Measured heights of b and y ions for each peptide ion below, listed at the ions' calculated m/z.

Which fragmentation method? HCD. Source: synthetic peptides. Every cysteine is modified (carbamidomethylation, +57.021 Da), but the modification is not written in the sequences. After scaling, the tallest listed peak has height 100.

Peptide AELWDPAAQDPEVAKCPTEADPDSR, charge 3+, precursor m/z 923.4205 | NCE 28
175.119(3) y1
201.087(60) b2
262.151(48) y2
314.171(38) b3
474.231(84) y4
494.223(2) y9²⁺
500.250(13) b4
574.238(3) y10²⁺
589.258(5) y5
615.277(18) b5
638.285(2) y11²⁺
660.295(6) y6
673.804(3) y12²⁺
712.330(2) b6
723.338(2) y13²⁺
783.367(2) b7
789.337(4) y7
836.386(42) y15²⁺
854.404(3) b8
890.385(3) y8
893.899(8) y16²⁺
957.929(6) y17²⁺
982.463(1) b9
987.438(30) y9
993.447(12) y18²⁺
1028.966(8) y19²⁺
1077.492(100) y20²⁺
1097.490(1) b10
1135.005(25) y21²⁺
1147.468(20) y10
1228.045(9) y22²⁺
1275.563(7) y11
1284.587(2) y23²⁺
1346.600(11) y12
1445.669(3) y13
1671.764(16) y15
1786.791(1) y16

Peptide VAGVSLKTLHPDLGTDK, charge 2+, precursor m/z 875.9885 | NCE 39
147.113(18) y1
171.113(49) b2
228.134(89) b3
262.140(29) y2
327.203(7) b4
363.187(16) y3
414.235(4) b5
420.209(30) y4
441.719(2) y8²⁺
527.319(3) b6
533.293(47) y5
609.846(4) b12²⁺
612.833(3) y11²⁺
648.320(17) y6
655.414(2) b7
745.373(100) y7
756.461(8) b8
790.936(2) y15²⁺
869.545(4) b9
882.432(16) y8
995.516(7) y9
1006.604(9) b10
1096.563(18) y10
1224.658(9) y11
1337.742(4) y12
1424.774(5) y13

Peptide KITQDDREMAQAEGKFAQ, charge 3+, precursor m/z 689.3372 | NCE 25
147.076(100) y1
218.114(11) y2
242.186(13) b2
559.269(5) b9²⁺
586.320(7) b5
594.788(7) b10²⁺
658.817(13) b11²⁺
683.333(51) y12²⁺
694.335(7) b12²⁺
740.846(10) y13²⁺
750.378(10) y7
758.857(8) b13²⁺
787.367(6) b14²⁺
798.360(10) y14²⁺
851.415(11) b15²⁺
862.389(9) y15²⁺
878.437(9) y8
912.913(63) y16²⁺
924.949(9) b16²⁺
960.468(44) b17²⁺
969.455(31) y17²⁺
1117.531(7) b9

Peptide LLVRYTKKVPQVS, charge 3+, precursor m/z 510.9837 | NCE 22
106.050(27) y1
205.118(33) y2
227.175(25) b2
241.676(1) b4²⁺
326.244(1) b3
373.732(3) b6²⁺
393.248(1) y7²⁺
430.230(11) y4
437.779(2) b7²⁺
501.827(6) b8²⁺
529.298(2) y5
551.361(27) b9²⁺
599.887(2) b10²⁺
603.354(2) y10²⁺
645.408(1) b5
652.888(45) y11²⁺
663.916(100) b11²⁺
709.430(14) y12²⁺
713.451(56) b12²⁺
746.456(1) b6
785.488(1) y7
1101.714(1) b9

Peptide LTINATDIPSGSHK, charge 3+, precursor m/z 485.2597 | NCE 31
147.113(18) y1
215.139(22) b2
284.172(4) y2
306.659(48) y6²⁺
363.201(3) y7²⁺
428.225(8) y4
442.266(4) b4
506.757(7) y10²⁺
513.303(7) b5
515.257(22) y5
563.778(9) y11²⁺
612.310(100) y6
620.320(8) y12²⁺
725.394(8) y7
729.378(18) b7
840.421(9) y8
941.469(12) y9
1012.506(7) y10
1126.549(4) y11

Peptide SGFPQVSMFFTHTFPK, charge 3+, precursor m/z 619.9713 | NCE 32
145.061(17) b2
147.113(23) y1
244.166(90) y2
292.129(30) b3
315.174(16) y5²⁺
365.698(12) y6²⁺
391.234(27) y3
439.232(11) y7²⁺
492.282(23) y4
512.766(15) y8²⁺
578.286(8) y9²⁺
616.309(9) b6
621.802(38) y10²⁺
629.341(35) y5
671.337(44) y11²⁺
730.388(43) y6
735.366(21) y12²⁺
783.892(100) y13²⁺
834.381(4) b8
857.427(6) y14²⁺
877.457(56) y7
981.450(11) b9
1024.525(53) y8
1155.566(22) y9
1242.598(75) y10
1341.666(50) y11
1469.725(8) y12

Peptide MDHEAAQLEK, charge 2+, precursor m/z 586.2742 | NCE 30
147.113(21) y1
247.075(3) b2
276.155(14) y2
384.134(22) b3
389.239(10) y3
392.158(4) b7²⁺
448.700(2) b8²⁺
463.241(100) y8²⁺
513.176(16) b4
517.298(4) y4
520.754(29) y9²⁺
584.213(11) b5
588.335(12) y5
655.250(13) b6
659.372(33) y6
783.309(23) b7
788.415(36) y7
896.393(12) b8
925.474(9) y8
1025.436(9) b9
1040.501(6) y9

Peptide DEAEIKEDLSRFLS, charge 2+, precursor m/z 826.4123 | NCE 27
106.050(31) y1
219.134(28) y2
245.077(29) b2
316.114(19) b3
445.157(53) b4
547.796(14) y9²⁺
558.241(36) b5
609.336(12) y5
643.815(32) b11²⁺
704.378(52) y12²⁺
717.349(32) b12²⁺
722.420(19) y6
768.899(59) y13²⁺
773.891(100) b13²⁺
815.378(17) b7
837.446(18) y7
966.489(52) y8
1094.584(42) y9
1207.668(29) y10

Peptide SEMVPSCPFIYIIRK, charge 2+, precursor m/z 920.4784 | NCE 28
147.113(2) y1
217.082(31) b2
303.214(2) y2
348.122(85) b3
447.191(21) b4
529.382(2) y4
605.344(5) y9²⁺
692.445(8) y5
697.387(100) y11²⁺
746.921(16) y12²⁺
791.306(2) b7
812.441(2) y13²⁺
1049.651(24) y8
1209.681(5) y9
1296.713(5) y10
1393.766(99) y11

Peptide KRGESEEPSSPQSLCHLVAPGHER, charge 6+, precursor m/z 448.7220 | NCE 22
175.119(4) y1
221.114(5) y3²⁺
298.151(24) y5²⁺
304.162(3) y2
333.670(8) y6²⁺
334.161(5) b9³⁺
344.175(4) b6²⁺
363.172(3) b10³⁺
383.204(5) y7²⁺
392.529(2) y10³⁺
408.696(51) b7²⁺
430.224(8) y11³⁺
438.209(3) b12³⁺
439.746(12) y8²⁺
441.220(3) y3
457.222(20) b8²⁺
459.235(61) y12³⁺
498.242(5) y4
500.738(40) b9²⁺
501.921(7) y13³⁺
508.275(7) y9²⁺
534.272(100) y14³⁺
544.254(66) b10²⁺
563.283(11) y15³⁺
588.291(6) y10²⁺
592.781(3) b11²⁺
595.295(34) y5
666.332(16) y6
687.342(4) b6
688.349(14) y12²⁺
752.378(3) y13²⁺
765.400(9) y7
816.385(8) b7